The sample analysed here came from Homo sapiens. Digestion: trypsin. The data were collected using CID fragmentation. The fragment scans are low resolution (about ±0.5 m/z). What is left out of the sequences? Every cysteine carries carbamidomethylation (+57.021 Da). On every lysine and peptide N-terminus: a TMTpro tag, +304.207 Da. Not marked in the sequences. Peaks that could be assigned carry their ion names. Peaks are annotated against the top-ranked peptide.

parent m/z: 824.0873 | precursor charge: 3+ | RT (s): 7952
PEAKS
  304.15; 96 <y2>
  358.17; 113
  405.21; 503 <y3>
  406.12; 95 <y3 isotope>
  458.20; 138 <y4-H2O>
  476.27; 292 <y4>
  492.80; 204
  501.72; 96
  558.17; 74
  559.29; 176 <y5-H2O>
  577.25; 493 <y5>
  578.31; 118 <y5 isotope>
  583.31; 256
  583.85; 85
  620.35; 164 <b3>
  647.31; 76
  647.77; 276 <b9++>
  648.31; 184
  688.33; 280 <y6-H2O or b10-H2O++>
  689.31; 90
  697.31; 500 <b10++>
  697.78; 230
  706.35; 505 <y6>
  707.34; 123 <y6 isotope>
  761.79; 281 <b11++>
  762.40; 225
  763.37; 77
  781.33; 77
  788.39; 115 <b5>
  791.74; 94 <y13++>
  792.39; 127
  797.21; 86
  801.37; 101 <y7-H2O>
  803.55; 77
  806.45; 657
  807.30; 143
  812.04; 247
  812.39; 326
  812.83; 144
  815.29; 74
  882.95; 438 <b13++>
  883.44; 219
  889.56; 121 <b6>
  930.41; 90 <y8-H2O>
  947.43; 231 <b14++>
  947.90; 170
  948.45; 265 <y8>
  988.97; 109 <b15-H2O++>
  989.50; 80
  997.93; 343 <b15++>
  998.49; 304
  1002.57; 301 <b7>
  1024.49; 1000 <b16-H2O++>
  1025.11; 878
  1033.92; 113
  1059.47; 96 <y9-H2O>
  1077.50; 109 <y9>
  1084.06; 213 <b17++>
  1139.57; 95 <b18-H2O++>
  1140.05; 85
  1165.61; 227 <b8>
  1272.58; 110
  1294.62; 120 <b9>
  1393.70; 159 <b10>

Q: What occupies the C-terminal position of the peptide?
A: The residue is arginine (R).

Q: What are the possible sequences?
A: SLDPATLYEVEELETATER
Assignment confidence: very high

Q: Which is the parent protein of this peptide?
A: E3 ubiquitin-protein ligase RNF31 (RNF31, Q96EP0), residues 1014 to 1032.